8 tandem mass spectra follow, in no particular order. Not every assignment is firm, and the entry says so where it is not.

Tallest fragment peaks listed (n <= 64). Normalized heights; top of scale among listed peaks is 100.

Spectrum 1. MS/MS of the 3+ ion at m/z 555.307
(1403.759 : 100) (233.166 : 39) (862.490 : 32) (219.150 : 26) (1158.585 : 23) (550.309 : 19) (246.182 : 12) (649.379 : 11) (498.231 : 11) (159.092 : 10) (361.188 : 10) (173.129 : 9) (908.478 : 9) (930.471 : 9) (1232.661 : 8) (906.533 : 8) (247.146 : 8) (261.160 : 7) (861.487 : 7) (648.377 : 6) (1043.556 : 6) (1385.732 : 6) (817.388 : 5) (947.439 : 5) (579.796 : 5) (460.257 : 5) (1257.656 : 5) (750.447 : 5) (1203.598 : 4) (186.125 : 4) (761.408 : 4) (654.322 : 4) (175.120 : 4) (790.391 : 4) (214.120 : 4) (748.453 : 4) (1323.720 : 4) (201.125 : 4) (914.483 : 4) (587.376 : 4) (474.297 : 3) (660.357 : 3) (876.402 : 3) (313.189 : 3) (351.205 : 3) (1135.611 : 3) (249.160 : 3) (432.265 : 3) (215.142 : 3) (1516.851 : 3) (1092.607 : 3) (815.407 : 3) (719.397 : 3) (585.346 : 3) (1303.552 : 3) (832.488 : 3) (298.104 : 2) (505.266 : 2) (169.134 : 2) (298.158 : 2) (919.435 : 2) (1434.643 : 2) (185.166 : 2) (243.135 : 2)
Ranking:
1. FIPREN(deam)GVYLIDVK	95%
Molecular formula: C78H122N18O22
Fragment ions:
- y2, 246.182
- y4, 474.297
- y5, 587.376
- y6, 750.447
- y8, 906.533
- y12, 1403.759
- y13, 1516.851
- b2, 261.160
- b7, 815.407
- b8, 914.483
- y7-NH3, 832.488
- y12-H2O, 1385.732
- a2, 233.166
- internal PREN(deam), 498.231
- internal YLID, 505.266
- internal PREN(deam)GV, 654.322

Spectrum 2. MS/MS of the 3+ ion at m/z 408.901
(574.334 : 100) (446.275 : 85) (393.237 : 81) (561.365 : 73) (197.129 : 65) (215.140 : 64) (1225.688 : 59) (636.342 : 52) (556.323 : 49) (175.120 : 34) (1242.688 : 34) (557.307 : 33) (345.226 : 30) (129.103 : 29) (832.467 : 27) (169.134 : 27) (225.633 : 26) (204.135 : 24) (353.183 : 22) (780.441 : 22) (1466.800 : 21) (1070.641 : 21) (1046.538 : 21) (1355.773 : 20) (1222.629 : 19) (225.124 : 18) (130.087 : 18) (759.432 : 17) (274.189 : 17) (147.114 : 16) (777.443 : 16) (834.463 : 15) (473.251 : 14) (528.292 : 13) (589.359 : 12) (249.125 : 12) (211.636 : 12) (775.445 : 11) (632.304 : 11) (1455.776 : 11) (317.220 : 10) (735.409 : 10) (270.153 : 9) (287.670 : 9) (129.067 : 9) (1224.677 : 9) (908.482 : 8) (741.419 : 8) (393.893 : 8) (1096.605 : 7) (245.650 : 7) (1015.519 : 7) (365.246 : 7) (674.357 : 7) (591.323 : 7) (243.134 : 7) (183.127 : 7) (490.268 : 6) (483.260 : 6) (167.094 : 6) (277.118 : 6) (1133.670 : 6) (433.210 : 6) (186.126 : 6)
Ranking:
1. RVHPVSTM(cam)IK	50%
2. RVHPVSTMIK(cam)	10%
3. something else	40%
Same sequence; the site is what is uncertain.
Fragment ions for the first candidate:
- y1, 147.114
- y5, 636.342
- y6, 735.409
- y7, 832.467
- b3, 393.237
- b4^2, 245.650
- b5, 589.359
- b7, 777.443
- b8^2, 483.260
- y1-H2O, 129.103
- y1-NH3, 130.087
- b7-H2O, 759.432
- a3, 365.246
- a5, 561.365

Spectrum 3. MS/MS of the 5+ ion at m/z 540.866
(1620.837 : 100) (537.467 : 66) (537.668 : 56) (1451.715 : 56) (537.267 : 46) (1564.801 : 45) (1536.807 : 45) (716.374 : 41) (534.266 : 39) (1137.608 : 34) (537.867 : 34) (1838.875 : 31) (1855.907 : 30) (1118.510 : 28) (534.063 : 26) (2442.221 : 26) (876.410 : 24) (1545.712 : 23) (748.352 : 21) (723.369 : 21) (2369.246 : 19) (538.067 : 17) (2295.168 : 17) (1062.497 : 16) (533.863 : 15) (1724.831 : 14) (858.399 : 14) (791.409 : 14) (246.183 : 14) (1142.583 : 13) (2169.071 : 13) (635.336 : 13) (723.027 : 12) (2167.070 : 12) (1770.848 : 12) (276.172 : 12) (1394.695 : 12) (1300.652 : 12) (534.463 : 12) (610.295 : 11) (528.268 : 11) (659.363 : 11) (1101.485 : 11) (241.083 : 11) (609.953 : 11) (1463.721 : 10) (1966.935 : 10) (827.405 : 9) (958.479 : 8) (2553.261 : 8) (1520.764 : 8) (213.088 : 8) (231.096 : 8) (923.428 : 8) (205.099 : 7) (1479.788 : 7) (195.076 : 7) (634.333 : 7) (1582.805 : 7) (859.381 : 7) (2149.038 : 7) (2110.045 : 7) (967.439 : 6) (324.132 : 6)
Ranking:
1. EEFKPNK(cam)PKPC(cam)GLC(cam)NQFGHEVK	15%
2. EEFK(cam)PNKPKPC(cam)GLC(cam)NQFGHEVK	15%
3. EEFKPNKPK(cam)PC(cam)GLC(cam)NQFGHEVK	5%
4. something else	65%
Same sequence; the site is what is uncertain.
Fragment ions for the first candidate:
- y2, 246.183
- y6, 716.374
- y8, 958.479
- y9, 1118.510
- y13, 1545.712
- y15, 1770.848
- y18, 2167.070
- y18^3, 723.027
- y19, 2295.168
- y20, 2442.221
- b4, 534.266
- b13, 1582.805
- b13^3, 528.268
- y7-NH3, 827.405
- y9-NH3, 1101.485
- y18-H2O, 2149.038
- y21-H2O, 2553.261
- b2-H2O, 241.083
- b9-H2O, 1137.608
- b11-H2O, 1394.695
- b12-H2O, 1451.715
- b13-H2O, 1564.801
- b14-H2O, 1724.831
- b15-H2O, 1838.875
- b16-H2O, 1966.935
- a2, 231.096
- precursor-H2O^5, 537.267
- precursor-NH3^5, 537.467
- internal FG, 205.099
- internal FK, 276.172
- internal GHE, 324.132
- precursor-NH3^5 13C, 537.668
- precursor-NH3^5 13C2, 537.867
- precursor-NH3^5 13C3, 538.067

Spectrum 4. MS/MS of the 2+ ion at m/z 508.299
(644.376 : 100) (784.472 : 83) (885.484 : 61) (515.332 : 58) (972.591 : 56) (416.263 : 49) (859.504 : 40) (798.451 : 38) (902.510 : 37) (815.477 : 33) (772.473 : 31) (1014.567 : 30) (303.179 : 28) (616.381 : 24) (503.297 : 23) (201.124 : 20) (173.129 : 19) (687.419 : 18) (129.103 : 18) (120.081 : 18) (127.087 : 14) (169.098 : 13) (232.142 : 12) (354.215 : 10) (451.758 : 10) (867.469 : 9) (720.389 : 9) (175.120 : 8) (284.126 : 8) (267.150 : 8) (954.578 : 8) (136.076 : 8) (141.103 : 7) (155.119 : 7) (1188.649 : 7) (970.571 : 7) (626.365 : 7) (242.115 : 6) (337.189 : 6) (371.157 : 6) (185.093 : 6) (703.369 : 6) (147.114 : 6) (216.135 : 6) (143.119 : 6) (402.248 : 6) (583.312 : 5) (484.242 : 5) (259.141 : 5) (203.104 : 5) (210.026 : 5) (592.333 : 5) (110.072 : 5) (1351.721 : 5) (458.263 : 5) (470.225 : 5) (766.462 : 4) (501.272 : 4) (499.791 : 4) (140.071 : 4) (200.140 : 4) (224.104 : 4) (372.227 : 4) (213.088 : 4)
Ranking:
1. IK(carb)DTVLQR	85%
2. something else	15%
Molecular formula: C43H78N14O14
Fragment ions:
- y1, 175.120
- y2, 303.179
- y3, 416.263
- y4, 515.332
- y5, 616.381
- y7, 902.510
- y7^2, 451.758
- b4, 501.272
- y7-NH3, 885.484
- b4-NH3, 484.242
- b5-NH3, 583.312
- a3, 372.227
- precursor-NH3^2, 499.791

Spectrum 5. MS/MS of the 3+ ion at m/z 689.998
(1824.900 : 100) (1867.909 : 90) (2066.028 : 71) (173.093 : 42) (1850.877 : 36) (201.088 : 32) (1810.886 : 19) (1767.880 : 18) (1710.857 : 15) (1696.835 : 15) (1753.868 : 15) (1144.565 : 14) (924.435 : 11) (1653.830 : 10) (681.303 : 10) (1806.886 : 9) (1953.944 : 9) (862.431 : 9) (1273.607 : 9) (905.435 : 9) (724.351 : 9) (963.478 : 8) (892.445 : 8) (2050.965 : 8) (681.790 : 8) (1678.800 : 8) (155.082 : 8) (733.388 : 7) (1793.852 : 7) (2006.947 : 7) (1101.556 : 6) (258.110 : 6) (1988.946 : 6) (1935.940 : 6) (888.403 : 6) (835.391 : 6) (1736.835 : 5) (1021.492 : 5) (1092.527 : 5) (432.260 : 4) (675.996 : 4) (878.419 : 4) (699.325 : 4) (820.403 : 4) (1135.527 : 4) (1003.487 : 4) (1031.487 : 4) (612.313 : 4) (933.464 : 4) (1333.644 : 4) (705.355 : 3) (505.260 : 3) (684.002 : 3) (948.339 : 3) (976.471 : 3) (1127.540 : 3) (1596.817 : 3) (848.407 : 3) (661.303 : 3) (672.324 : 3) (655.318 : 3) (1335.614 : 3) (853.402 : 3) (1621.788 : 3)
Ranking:
1. AEGGGGGGRPGAPAAGDGK(carb)TEQK	85%
2. something else	15%
Molecular formula: C82H134N30O33
Fragment ions:
- y4, 505.260
- y6, 733.388
- y7, 848.407
- y8, 905.435
- y9, 976.471
- y11, 1144.565
- y17^2, 820.403
- y18, 1696.835
- y19, 1753.868
- y20, 1810.886
- y21, 1867.909
- b2, 201.088
- b3, 258.110
- b9, 699.325
- b11, 853.402
- b12, 924.435
- b13, 1021.492
- b14, 1092.527
- b17, 1335.614
- y8-NH3, 888.403
- y11-NH3, 1127.540
- y17-H2O, 1621.788
- y19-NH3, 1736.835
- y20-NH3, 1793.852
- y21-NH3, 1850.877
- b9-H2O, 681.303
- b11-H2O, 835.391
- b13-H2O, 1003.487
- a2, 173.093
- precursor-H2O^3, 684.002
- internal PG, 155.082

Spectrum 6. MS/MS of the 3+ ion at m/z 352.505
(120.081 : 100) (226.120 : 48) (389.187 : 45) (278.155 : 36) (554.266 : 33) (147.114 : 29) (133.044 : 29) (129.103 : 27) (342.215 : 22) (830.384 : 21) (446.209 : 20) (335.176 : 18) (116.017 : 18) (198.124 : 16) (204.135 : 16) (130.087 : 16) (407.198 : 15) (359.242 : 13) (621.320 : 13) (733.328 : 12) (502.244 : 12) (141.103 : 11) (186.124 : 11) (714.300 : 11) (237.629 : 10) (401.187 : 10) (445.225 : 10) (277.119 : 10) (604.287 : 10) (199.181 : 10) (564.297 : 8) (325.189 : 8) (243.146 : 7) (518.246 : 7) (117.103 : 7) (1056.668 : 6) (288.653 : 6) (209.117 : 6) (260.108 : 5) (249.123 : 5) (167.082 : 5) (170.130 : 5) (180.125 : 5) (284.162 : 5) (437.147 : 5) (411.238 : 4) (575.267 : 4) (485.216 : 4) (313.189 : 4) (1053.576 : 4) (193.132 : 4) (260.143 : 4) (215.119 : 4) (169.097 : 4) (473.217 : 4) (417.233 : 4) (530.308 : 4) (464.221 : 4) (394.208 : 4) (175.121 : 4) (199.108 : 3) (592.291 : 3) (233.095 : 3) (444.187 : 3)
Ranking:
1. (cam)-GKVC(cam)FEMK	55%
2. GK(cam)VC(cam)FEMK	15%
3. something else	30%
Same sequence; the site is what is uncertain.
Fragment ions for the first candidate:
- y1, 147.114
- y2, 278.155
- y3, 407.198
- y4, 554.266
- y5, 714.300
- b2, 243.146
- b3, 342.215
- b4, 502.244
- y1-H2O, 129.103
- y1-NH3, 130.087
- y2-H2O, 260.143
- y3-H2O, 389.187
- b2-NH3, 226.120
- b3-NH3, 325.189
- b4-NH3, 485.216
- internal FE-CO, 249.123
- internal VC(cam), 260.108
- internal FE, 277.119
- imm(F), 120.081
- imm(C(cam)), 133.044

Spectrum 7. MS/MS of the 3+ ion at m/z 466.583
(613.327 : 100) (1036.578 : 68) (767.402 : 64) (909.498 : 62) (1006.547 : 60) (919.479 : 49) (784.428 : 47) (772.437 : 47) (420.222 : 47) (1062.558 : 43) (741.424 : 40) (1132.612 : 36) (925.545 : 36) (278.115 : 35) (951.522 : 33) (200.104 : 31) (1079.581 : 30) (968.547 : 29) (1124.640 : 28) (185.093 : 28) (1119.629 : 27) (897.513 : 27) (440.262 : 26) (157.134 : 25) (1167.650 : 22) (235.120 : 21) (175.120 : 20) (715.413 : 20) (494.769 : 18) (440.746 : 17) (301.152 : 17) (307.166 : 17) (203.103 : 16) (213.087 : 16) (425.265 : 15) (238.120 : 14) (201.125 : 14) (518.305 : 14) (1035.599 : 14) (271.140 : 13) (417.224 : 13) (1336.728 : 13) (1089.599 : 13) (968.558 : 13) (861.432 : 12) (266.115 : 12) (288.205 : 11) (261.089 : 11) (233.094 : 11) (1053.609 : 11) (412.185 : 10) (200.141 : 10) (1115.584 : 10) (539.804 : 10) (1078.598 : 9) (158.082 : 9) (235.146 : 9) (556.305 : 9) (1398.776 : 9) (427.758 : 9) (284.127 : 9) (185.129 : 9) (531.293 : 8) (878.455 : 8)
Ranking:
1. ETAQAIK(carb)GMHIR	90%
Molecular formula: C58H100N20O18S
Fragment ions:
- y1, 175.120
- y2, 288.205
- y3, 425.265
- y4, 556.305
- y5, 613.327
- y5^2, 307.166
- y6, 784.428
- y7, 897.513
- y8, 968.547
- y10, 1167.650
- y7-NH3^2, 440.746
- y8-NH3, 951.522
- y9-NH3, 1079.581
- b2-H2O, 213.087
- b3-H2O, 284.127
- b4-H2O, 412.185
- b7-H2O, 767.402
- a2, 203.103
- internal AQA, 271.140
- internal TAQ, 301.152

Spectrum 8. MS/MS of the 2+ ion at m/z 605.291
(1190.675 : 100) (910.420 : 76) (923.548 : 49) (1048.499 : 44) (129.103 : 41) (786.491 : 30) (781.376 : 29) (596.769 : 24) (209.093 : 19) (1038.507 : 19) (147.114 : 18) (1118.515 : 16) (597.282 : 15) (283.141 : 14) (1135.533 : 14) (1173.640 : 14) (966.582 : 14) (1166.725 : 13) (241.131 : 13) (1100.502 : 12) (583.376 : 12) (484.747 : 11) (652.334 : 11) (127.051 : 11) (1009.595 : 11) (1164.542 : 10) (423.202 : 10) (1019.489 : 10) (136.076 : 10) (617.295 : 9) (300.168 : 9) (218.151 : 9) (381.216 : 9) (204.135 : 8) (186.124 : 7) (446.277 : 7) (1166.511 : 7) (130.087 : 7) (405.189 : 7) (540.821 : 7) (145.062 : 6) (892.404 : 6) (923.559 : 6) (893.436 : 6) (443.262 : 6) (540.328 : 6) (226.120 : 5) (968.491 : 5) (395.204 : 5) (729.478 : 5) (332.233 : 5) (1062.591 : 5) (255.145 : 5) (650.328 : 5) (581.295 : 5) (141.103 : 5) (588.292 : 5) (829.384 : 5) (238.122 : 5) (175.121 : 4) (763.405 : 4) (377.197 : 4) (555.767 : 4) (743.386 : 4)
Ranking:
1. (cam)-NKEEAAEYAK	65%
2. NK(cam)EEAAEYAK	20%
3. something else	15%
Same sequence; the site is what is uncertain.
Fragment ions for the first candidate:
- y1, 147.114
- y2, 218.151
- y3, 381.216
- y5, 581.295
- y6, 652.334
- y7, 781.376
- y8, 910.420
- y9, 1038.507
- b2, 300.168
- y1-H2O, 129.103
- y1-NH3, 130.087
- y8-H2O, 892.404
- b2-NH3, 283.141
- imm(Y), 136.076

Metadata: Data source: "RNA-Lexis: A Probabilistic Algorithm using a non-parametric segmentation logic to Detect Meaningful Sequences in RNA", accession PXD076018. Origin (species): Homo sapiens. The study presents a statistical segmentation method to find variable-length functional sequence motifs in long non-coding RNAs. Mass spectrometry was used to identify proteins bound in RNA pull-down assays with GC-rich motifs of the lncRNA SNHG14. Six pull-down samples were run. Enzymatic digestion was performed using trypsin. Data were collected on Orbitrap Exploris 480. Peaks come from MaxQuant's processed lists, in which most multiply charged fragments are given as 1+.